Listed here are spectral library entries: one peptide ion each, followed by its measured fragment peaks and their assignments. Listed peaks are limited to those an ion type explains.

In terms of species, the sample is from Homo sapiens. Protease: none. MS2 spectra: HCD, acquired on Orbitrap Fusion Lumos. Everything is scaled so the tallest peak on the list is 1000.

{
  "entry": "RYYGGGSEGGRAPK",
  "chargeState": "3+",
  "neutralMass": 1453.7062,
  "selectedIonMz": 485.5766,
  "peaks": [[129.102, 139, "y1-H2O"], [147.113, 47, "y1"], [199.071, 72, "SE-H2O internal"], [217.082, 50, "SE internal"], [244.165, 96, "y2"], [293.177, 245, "y6 2+"], [299.142, 48, "b5 2+"], [320.172, 61, "b2"], [348.693, 147, "y7-H2O 2+"], [357.698, 65, "y7 2+"], [371.171, 48, "b7 2+"], [401.215, 192, "y8 2+"], [426.685, 61, "b8-H2O 2+"], [429.725, 64, "y9 2+"], [479.572, 265, "prec-H2O 3+"], [483.235, 75, "b3"], [528.326, 125, "y5"], [540.257, 157, "b4"], [569.284, 59, "a5"], [570.762, 215, "b11 2+"], [585.348, 1000, "y6"], [597.278, 326, "b5"], [606.281, 351, "b12 2+"], [626.303, 72, "a6"], [654.299, 693, "b6"], [696.380, 140, "y7-H2O"], [713.338, 87, "a7"], [714.392, 261, "y7"], [723.320, 232, "b7-H2O"], [741.332, 433, "b7"], [801.424, 66, "y8"], [842.384, 48, "a8"], [870.371, 65, "b8"]]
}
Reliability: near certain